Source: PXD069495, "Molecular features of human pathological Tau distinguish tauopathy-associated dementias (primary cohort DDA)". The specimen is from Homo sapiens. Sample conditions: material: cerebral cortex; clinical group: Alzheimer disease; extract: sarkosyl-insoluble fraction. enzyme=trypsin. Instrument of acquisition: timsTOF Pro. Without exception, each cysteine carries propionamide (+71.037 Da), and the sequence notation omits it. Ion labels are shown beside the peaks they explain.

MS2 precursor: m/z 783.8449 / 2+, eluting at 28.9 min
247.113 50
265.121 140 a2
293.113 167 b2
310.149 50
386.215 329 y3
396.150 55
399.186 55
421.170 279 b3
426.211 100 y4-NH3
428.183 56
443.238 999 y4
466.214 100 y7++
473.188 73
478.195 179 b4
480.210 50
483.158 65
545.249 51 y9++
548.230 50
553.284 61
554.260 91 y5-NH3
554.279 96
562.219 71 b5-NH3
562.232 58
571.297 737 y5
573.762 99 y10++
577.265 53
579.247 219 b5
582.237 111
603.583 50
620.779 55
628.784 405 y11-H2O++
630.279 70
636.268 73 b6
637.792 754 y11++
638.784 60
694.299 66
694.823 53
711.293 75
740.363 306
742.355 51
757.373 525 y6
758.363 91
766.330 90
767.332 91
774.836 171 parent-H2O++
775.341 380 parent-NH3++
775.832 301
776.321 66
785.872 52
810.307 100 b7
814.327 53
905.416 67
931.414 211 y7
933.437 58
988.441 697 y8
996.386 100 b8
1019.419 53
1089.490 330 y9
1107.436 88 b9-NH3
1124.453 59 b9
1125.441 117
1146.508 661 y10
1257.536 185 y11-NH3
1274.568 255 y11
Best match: YEQGTGCWQGPNR - confident
Mods: only the fixed ones | From protein: Glucosidase 2 subunit beta (PRKCSH, P14314) | Position in protein: 465-477 | Species: Homo sapiens | Residues the ladder does not order: Y1-E2, P11-R13